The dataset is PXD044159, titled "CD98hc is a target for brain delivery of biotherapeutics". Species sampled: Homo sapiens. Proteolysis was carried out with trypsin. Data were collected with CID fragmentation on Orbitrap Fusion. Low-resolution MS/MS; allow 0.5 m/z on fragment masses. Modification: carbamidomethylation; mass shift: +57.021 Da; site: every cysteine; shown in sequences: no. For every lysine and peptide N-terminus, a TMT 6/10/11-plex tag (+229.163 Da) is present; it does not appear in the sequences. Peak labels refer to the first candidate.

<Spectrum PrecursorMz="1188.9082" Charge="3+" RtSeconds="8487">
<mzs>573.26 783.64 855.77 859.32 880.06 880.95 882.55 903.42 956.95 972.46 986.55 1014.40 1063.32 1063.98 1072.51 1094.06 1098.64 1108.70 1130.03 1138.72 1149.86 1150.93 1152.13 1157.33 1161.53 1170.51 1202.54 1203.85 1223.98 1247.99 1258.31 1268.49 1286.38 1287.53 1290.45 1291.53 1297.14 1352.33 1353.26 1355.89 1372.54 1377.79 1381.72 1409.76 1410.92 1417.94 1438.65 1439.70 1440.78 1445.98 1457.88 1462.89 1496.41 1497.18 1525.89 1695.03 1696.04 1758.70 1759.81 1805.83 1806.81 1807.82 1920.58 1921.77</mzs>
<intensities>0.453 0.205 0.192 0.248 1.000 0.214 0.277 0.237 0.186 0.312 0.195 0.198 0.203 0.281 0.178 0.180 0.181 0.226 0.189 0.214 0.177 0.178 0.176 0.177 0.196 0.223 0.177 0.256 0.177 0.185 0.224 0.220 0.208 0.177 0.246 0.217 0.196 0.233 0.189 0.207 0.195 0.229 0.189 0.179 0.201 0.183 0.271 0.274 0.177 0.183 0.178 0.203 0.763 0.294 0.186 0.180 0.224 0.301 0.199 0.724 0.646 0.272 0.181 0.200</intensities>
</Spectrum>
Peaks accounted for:
573.26,b_3
859.32,y_8
880.06,b_13²⁺
882.55,b_6
903.42,y_17²⁺
956.95,b_15²⁺
972.46,y_9
1014.40,b_16²⁺
1063.98,b_17²⁺
1094.06,y_20²⁺
1170.51,y_11-H2O
1290.45,b_9
1291.53,b_9+i
1372.54,b_23-H2O²⁺
1377.79,b_10
1381.72,b_23²⁺
1438.65,y_13
1496.41,y_27²⁺
1758.70,b_13
1759.81,b_13+i
1805.83,y_17
1806.81,y_17+i
Call: EVDPLVYNMSHEDPGNVSYSEIGGLSEQIR isolated at M+1 0.80 / something unlisted 0.20